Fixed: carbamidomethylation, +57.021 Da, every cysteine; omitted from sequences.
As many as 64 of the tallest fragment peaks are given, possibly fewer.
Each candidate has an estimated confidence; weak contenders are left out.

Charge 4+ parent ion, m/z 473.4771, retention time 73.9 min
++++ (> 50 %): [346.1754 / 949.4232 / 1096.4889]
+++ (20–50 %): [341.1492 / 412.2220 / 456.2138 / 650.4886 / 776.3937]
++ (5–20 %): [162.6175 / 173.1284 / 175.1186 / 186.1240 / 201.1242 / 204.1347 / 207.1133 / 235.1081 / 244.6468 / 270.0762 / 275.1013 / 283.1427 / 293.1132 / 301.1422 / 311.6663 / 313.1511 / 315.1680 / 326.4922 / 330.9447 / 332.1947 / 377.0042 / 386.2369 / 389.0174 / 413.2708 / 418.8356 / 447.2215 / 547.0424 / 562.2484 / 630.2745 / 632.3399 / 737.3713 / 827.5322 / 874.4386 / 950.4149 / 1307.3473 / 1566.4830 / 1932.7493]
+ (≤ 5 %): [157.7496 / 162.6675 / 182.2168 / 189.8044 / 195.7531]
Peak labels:
ion	m/z
y2 +GK	204.1347
y3 +Q	332.1947
y4 +D	447.2215
y5 +D	562.2484
y9	949.4232
y10 +F	1096.4889
y11 2+ +Y	630.2745
b2 +GK	186.1240
b6	632.3399
y3-NH3	315.1680
b3-H2O	283.1427
Proposed peptides:
  GKDIFAYFSGDKDDQGK (0.99)
PTMs: none
Elemental formula: C84H123N21O29
Precursor error: -0.1 ppm
Explained intensity: 31%
Backbone bonds with an ion: 8 of 16
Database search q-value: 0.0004
Precursor neutral mass: 1889.879 Da
Residues the ladder does not order: G1-K2, D3-A6, S9-K12, G16-K17

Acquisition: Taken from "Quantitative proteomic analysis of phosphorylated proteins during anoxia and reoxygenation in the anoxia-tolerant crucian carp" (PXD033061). Sampled organism(s): Carassius carassius. Conditions of this sample: material: brain; extract: phosphopeptides (TiO2 enrichment). The digestion used trypsin. The data come from Q Exactive.